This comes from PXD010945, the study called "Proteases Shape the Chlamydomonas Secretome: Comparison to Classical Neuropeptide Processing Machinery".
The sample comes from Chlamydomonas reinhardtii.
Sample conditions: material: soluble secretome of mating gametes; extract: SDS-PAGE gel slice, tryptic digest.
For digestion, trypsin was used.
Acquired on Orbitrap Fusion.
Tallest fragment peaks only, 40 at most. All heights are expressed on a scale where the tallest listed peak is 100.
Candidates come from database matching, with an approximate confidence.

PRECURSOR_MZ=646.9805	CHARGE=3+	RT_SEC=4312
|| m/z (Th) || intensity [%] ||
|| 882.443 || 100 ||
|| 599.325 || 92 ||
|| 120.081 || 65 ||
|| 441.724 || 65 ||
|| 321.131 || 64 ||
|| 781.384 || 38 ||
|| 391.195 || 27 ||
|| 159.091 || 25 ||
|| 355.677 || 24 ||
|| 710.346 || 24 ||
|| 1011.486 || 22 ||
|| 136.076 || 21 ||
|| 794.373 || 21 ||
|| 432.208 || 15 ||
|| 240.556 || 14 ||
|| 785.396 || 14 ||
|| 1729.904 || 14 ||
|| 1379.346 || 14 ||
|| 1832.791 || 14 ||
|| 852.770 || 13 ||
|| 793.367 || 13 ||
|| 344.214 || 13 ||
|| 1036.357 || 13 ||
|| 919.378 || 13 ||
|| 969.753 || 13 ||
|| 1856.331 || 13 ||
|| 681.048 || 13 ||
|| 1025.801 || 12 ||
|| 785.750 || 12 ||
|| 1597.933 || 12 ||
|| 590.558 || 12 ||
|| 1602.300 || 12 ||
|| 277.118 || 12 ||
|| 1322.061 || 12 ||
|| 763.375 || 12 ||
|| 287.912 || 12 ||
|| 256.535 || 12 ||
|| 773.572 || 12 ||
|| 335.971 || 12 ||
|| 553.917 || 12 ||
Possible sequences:
- QQDAPVAAFEPADPNNVR (90%)
Mods: none | Elemental formula: C83H127N25O29 | Calculated monoisotopic mass: 1937.9232 Da | Precursor mass error: -1.8 ppm | Intensity explained: 48% | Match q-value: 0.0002 | Protein's organism: Chlamydomonas reinhardtii | Observed mass: 1937.920 Da | Order not fixed by the main ion series: Q1-A7, A12-D13, P14-R18
Assigned peaks: 120.081 [immonium F] | 277.118 [FE internal] | 441.724 [y8++] | 599.325 [y5] | 710.346 [b7] | 763.375 [b8-H2O] | 781.384 [b8] | 785.396 [y7] | 882.443 [y8] | 1011.486 [y9]